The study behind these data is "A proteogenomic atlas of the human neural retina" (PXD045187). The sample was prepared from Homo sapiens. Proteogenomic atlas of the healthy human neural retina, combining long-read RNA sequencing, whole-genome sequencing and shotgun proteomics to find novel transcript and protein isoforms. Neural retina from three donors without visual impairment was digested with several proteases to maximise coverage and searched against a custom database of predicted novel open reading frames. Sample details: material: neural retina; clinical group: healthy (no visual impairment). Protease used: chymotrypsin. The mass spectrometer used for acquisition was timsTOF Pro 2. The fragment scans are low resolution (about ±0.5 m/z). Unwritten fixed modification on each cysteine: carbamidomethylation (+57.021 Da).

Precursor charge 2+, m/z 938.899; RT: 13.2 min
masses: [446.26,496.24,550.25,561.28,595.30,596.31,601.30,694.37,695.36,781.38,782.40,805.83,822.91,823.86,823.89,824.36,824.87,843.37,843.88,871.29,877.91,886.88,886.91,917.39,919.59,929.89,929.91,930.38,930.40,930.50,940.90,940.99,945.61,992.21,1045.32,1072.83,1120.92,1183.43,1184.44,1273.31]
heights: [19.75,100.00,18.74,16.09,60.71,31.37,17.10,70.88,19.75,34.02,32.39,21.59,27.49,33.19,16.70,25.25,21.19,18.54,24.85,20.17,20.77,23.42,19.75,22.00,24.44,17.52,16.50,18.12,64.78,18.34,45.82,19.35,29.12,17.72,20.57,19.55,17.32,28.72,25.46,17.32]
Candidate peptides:
- TEHQVVSSDFNSDTHSS: high, 90%
Mods: none | Chemical formula: C76H113N23O33 | Monoisotopic mass: 1875.7871 Da | Organism: Homo sapiens | Precursor neutral mass: 1875.783 Da | Residues the ladder does not order: T1-E2, H3-Q4, S8-S17
Assigned peaks:
m/z 1183.43: y11
m/z 823.86: y15^2+
m/z 496.24: b4
m/z 595.30: b5
m/z 694.37: b6
m/z 781.38: b7
m/z 929.89: prec-H2O^2+
m/z 596.31: b5 M+1
m/z 695.36: b6 M+1
m/z 1184.44: y11 M+1